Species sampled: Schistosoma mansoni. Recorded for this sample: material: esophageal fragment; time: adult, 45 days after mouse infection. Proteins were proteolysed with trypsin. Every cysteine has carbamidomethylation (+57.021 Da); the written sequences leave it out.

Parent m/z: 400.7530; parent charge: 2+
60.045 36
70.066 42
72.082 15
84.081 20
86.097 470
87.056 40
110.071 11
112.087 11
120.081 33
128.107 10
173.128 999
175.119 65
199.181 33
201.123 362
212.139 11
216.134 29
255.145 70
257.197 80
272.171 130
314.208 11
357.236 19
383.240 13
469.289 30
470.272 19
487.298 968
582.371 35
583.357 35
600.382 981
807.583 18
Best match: SLLSKPR
How sure: high, 95%
Other candidates: SILSKPR - very low, 5%
These differ only by I and L, which have the same mass.
Chemical formula: C35H65N11O10
Residues whose order the peaks leave open: S4-K5
Marked peaks (best match): [(173.128, "a2"), (600.382, "y5"), (487.298, "y4"), (86.097, "imm L/I"), (201.123, "b2"), (272.171, "y2"), (255.145, "y2-17"), (175.119, "y1"), (70.066, "imm P"), (60.045, "a1"), (582.371, "y5-18"), (583.357, "y5-17"), (469.289, "y4-18"), (216.134, "int(SK)"), (84.081, "imm K-17"), (470.272, "y4-17"), (357.236, "y6(2+)"), (383.240, "y3-17"), (314.208, "b3"), (112.087, "imm R-17")]